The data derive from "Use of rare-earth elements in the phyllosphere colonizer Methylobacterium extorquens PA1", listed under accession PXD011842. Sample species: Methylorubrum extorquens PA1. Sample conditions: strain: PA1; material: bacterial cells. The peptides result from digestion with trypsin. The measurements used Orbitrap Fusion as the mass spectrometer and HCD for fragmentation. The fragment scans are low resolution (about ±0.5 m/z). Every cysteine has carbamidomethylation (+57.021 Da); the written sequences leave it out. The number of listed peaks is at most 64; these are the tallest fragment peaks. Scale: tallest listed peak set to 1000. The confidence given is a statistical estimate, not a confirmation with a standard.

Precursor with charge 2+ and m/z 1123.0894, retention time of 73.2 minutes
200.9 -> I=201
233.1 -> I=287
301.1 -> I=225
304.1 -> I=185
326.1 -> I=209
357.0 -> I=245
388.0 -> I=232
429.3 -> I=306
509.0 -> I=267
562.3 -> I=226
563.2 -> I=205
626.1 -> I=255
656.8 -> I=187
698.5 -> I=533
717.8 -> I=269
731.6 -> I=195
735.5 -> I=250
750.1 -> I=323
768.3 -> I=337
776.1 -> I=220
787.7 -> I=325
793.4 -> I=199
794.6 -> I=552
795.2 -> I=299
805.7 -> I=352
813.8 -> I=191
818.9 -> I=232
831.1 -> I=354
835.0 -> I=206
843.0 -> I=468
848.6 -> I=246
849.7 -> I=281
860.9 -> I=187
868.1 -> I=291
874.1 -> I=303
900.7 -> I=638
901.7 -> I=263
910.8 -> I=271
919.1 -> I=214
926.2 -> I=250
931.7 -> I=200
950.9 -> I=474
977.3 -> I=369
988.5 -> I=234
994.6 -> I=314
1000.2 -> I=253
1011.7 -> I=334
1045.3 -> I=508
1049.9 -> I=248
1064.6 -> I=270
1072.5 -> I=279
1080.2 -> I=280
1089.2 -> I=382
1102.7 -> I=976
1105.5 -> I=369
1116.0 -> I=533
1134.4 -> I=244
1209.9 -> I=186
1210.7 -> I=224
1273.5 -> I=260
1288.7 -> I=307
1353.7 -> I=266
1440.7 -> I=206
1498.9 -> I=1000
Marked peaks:
233.1	b2
429.3	b4-H2O
562.3	b5
750.1	y13(2+)
931.7	y8
988.5	y9
1102.7	y10
1288.7	y11
1498.9	y13
Best hit: TMTIDGQPIWNGTSDLIVRK
Match confidence: almost certain, 99%
Other contenders: none
Molecular formula: C98H161N27O31S
Monoisotopic mass: 2244.1573 Da
Precursor error: +3.1 ppm
Matched intensity: 19%
Backbone bonds with an ion: 7 of 19